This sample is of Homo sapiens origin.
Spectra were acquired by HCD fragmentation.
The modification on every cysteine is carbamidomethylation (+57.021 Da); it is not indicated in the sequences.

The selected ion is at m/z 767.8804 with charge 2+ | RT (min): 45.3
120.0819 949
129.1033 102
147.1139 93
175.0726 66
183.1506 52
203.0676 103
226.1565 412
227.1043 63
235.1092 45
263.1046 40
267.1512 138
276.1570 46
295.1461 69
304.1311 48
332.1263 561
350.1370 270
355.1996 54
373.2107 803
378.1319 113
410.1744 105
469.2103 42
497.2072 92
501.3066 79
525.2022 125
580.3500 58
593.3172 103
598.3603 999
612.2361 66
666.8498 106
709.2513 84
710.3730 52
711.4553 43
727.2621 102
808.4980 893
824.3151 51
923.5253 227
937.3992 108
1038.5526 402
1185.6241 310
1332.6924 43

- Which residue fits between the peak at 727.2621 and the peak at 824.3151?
  The step is 97.0530; proline (P) has residue mass 97.0528 and matches it.

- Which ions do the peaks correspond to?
  120.0819 = F immonium, 129.1033 = y1-18, 147.1139 = y1, 175.0726 = a2, 203.0676 = b2, 226.1565 = int. PK, 227.1043 = int. PE, 235.1092 = int. SF, 263.1046 = int. FD, 267.1512 = int. FF-28, 276.1570 = y2, 295.1461 = int. FF, 332.1263 = b3-18, 350.1370 = b3, 355.1996 = y3-18, 373.2107 = y3, 378.1319 = int. FDD, 410.1744 = int. FFD, 469.2103 = a4, 497.2072 = b4, 501.3066 = y4, 525.2022 = int. FFDD, 580.3500 = y5-18, 593.3172 = y10(2+), 598.3603 = y5, 612.2361 = b5, 666.8498 = y11(2+), 709.2513 = b6-18, 710.3730 = y12(2+), 727.2621 = b6, 808.4980 = y7, 824.3151 = b7, 923.5253 = y8, 937.3992 = b8, 1038.5526 = y9, 1185.6241 = y10, 1332.6924 = y11

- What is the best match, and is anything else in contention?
  * DSFFDDPIPKPEK	99%

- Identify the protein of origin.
  Centrosomal protein 43 (CEP43, O95684), residues 253 to 265.

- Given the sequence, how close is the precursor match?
  The calculated value is m/z 767.8748, and the resulting error is +7.2 ppm.

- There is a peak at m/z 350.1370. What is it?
  The identity of the m/z 350.1370 peak is b3: the first 3 residues (DSF), charge 1+.

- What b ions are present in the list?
  b2, b3, b4, b5, b6, b7 and b8.